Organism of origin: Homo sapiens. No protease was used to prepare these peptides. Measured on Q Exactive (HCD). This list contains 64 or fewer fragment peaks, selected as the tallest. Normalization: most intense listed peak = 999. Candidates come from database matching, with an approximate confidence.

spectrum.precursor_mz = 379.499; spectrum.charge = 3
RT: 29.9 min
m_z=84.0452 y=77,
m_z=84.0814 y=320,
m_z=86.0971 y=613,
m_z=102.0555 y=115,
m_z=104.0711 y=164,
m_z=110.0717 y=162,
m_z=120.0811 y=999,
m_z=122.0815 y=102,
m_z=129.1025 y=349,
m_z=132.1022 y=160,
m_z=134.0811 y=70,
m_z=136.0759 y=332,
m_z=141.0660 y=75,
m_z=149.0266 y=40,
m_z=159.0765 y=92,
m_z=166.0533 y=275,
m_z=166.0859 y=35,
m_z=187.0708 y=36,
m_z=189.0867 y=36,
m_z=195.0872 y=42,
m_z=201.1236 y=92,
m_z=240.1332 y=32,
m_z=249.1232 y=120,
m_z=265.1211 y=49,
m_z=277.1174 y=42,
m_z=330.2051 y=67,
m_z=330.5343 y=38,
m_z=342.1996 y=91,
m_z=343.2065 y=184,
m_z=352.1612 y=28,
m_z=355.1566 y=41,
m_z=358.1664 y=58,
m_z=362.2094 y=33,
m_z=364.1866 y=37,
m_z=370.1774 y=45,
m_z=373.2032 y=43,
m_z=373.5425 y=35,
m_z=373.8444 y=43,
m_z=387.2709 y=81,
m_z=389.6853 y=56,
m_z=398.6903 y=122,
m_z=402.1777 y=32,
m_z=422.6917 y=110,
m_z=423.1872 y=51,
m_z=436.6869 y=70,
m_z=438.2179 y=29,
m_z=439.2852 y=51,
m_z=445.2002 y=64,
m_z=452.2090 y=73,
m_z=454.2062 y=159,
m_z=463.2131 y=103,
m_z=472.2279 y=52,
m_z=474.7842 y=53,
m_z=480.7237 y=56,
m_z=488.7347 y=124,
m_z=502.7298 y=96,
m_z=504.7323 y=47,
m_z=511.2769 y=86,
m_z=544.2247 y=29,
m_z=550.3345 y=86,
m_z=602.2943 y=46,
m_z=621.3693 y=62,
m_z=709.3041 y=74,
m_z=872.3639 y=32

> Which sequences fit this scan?
  FEGHTHYVM[+15.9949], probability 0.99

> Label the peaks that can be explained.
immonium E-H2O = 84.0452, immonium E = 102.0555, immonium H = 110.0717, immonium F = 120.0811, immonium Y = 136.0759, y1 = 166.0533, y2-CH4SO = 201.1236, a2 = 249.1232, y2 = 265.1211, b2 = 277.1174, b6^2 = 355.1566, precursor-CH4SO^3 = 358.1664, y3-CH4SO = 364.1866, y6-CH4SO^2 = 370.1774, y6^2 = 402.1777, b7^2 = 436.6869, y5-CH4SO = 602.2943, b6 = 709.3041, b7 = 872.3639

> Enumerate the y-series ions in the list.
y1, y2 and y6.

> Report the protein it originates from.
Coatomer subunit beta' (COPB2, P35606), residues 138 to 146.

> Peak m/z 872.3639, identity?
m/z 872.3639 corresponds to b7, i.e. the first 7 residues (FEGHTHY), charge 1+.